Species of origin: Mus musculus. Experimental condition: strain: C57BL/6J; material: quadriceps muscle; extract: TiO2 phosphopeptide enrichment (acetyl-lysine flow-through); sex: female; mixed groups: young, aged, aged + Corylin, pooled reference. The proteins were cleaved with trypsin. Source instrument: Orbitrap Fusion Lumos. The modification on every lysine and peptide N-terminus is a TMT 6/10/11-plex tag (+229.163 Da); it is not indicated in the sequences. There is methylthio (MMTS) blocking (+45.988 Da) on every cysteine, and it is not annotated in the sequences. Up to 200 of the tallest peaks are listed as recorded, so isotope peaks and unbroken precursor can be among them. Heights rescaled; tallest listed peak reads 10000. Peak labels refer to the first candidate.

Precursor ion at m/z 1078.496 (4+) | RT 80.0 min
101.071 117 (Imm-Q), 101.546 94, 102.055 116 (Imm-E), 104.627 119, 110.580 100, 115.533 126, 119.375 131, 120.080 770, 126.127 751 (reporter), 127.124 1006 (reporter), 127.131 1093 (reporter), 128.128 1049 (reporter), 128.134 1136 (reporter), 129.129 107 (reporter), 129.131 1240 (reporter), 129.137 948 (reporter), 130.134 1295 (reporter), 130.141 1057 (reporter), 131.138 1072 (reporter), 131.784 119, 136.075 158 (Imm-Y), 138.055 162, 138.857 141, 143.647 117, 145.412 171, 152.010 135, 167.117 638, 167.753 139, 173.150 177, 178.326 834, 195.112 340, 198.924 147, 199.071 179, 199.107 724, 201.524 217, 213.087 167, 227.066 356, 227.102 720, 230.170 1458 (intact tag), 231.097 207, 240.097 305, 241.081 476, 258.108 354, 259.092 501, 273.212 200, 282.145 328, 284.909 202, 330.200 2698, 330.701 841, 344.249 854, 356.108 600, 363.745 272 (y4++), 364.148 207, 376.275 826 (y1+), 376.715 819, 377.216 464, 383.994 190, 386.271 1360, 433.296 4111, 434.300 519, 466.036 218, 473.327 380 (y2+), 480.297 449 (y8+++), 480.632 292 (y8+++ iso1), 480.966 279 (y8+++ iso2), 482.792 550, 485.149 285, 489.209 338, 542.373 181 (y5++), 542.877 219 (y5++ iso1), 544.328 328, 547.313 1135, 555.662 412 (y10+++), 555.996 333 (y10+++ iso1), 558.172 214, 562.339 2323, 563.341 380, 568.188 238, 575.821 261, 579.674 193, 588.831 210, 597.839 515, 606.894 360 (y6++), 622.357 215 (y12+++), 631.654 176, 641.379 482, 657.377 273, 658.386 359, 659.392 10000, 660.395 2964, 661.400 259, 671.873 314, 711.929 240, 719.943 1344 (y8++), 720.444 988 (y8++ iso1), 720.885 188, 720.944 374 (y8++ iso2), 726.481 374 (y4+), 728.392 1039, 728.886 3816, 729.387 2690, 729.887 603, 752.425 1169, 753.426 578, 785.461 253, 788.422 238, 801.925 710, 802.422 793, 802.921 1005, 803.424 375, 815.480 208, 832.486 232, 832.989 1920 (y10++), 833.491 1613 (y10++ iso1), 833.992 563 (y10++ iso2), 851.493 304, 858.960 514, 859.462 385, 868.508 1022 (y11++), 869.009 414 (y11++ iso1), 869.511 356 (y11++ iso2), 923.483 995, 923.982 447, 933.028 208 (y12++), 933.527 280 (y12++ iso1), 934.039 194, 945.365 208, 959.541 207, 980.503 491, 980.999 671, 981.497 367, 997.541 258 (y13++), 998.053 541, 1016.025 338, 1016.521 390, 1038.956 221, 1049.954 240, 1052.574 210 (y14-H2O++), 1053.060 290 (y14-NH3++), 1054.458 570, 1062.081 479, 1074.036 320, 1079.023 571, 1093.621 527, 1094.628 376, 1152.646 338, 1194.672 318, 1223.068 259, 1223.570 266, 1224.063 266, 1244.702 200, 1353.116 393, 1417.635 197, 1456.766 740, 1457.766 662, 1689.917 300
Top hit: EEQY[Phospho]EEEEEAQEEEVQEEAPEPEEKPRPK (prob. 0.90)
Modifications: phosphorylation on Y4
Backbone bonds with an ion: 10 of 28
Protein: Isoform B1e16 of Troponin T, fast skeletal muscle (Tnnt3, Q9QZ47-7)
Protein's organism: Mus musculus
Peptide ends: one end was not made by the enzyme
Residues the ladder does not order: E1-Q16, P20-E21, P22-E23, P26-R27